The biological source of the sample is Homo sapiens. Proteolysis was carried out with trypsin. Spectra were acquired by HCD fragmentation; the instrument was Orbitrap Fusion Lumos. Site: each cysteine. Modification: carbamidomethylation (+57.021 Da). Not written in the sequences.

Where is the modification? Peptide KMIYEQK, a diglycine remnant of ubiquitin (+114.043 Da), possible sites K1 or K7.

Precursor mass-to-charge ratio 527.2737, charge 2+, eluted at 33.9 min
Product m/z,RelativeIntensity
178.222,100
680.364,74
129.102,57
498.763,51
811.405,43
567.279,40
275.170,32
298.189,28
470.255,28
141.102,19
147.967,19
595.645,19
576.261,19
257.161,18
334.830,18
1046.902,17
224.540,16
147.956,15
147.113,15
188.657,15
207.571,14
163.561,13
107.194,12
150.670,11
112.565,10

When tested against y4 at 567.279, y5 at 680.364 and y6 at 811.405, the placement at K1 holds and the placement at K7 does not. With the modification at K1, the peptide reads K(+114.04)MIYEQK.

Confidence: 0.99
Peak labels: 680.36 y5, 129.10 y1-H2O, 811.41 y6, 567.28 y4, 275.17 y2, 257.16 y2-H2O, 147.11 y1